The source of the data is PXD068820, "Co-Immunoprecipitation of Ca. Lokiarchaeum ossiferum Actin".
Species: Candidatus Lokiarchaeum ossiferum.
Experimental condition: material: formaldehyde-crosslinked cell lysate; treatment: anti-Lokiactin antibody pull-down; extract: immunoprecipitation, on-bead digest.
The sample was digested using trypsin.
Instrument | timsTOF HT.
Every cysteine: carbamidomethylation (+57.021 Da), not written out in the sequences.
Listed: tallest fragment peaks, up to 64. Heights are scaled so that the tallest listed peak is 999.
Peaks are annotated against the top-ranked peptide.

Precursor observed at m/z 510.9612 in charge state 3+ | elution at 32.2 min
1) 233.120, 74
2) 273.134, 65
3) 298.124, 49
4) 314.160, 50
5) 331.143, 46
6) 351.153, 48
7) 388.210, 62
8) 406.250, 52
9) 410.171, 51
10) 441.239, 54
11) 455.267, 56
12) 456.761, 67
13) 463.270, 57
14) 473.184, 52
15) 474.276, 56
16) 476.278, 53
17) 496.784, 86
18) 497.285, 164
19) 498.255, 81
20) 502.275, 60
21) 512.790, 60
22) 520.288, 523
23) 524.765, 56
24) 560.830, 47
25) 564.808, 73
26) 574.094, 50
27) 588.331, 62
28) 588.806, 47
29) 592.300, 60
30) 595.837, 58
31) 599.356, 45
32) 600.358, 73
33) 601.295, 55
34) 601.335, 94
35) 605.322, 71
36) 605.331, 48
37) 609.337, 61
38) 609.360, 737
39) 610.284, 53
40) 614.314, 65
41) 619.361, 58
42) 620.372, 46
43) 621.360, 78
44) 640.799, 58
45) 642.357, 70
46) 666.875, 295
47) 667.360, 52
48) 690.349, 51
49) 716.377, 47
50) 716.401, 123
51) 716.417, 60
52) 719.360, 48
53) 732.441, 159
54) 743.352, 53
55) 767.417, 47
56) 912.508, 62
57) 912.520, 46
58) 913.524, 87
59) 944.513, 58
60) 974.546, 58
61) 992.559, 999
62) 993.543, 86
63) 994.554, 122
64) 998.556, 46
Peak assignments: 406.250 is y3; 463.270 is y4; 520.288 is y5; 619.361 is y6; 732.441 is y7; 992.559 is y9; 496.784 is y9(2+); 560.830 is y10(2+); 609.360 is y11(2+); 666.875 is y12(2+); 716.401 is y13(2+); 912.520 is b8; 456.761 is b8(2+); 994.554 is b9-NH3; 497.285 is b9-H2O(2+); 599.356 is internal PKPYL
Call: VVDPKPYLVGGMKK (very strong)
PTMs: none; Chemical formula: C71H119N17O18S; Theoretical neutral mass: 1529.8640 Da; Precursor mass error: -1.4 ppm; Matched intensity: 56%; Cleavages seen: 10 of 13; Observed mass: 1529.862 Da; Order taken from the database: P6-Y7, M12-K14